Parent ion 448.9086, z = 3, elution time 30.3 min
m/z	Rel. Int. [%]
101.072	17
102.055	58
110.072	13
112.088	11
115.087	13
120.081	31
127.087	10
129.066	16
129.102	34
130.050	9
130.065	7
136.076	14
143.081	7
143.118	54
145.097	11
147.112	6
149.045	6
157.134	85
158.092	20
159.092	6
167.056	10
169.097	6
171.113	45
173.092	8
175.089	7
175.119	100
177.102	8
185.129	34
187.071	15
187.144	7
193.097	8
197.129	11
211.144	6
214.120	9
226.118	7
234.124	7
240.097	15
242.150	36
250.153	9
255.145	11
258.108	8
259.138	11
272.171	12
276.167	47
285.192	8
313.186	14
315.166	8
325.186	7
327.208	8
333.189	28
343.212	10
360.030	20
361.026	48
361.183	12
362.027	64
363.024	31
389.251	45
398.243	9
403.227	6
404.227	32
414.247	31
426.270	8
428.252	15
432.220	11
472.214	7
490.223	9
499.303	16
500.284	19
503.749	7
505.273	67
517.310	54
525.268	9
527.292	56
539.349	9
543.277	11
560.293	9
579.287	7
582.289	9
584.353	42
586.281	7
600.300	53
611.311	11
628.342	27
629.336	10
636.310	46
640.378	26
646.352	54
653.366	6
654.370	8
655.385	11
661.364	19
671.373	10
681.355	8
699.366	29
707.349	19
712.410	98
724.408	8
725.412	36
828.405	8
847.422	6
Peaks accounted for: y1 (175.119); imm(E) (102.055); y4 (517.310); y5 (646.352); b6 (600.300); y2 (276.167); y3 (389.251); b7 (699.366); y5-H2O (628.342); y1-NH3 (158.092); y4-NH3 (500.284); imm(Q) (101.072); y4-H2O (499.303); b4 (428.252); b5 (543.277); y2-NH3 (259.138); imm(R-NH3) (112.088); a7 (671.373); b5-H2O (525.268); y4-H2O 2+ (250.153); b6-H2O (582.289); b3 (315.166); b8 (828.405); b7-H2O (681.355); b2-NH3 (169.097)
Proposed sequence: KGEIDGVEQLTR (confident, 99%)
PTMs: none
Mass error: -0.4 ppm
Matched intensity: 31%
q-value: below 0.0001
Precursor neutral mass: 1343.704 Da
Order not shown by the fragments: K1-E3
Likely also present: ALGAGLAAPR/2 at m/z 448.77, with b2 (185.129); b3 (242.150); y2 (272.171); b4 (313.186); y4 (414.247); y6 (584.353); y7 (655.385); y8 (712.410)

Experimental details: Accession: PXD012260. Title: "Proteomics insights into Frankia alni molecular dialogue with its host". Biological source: Frankia alni ACN14a. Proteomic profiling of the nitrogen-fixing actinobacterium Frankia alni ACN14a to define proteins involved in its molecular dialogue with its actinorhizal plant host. The sample: strain: ACN14a. Protease used: trypsin. The instrument in this experiment was Q Exactive.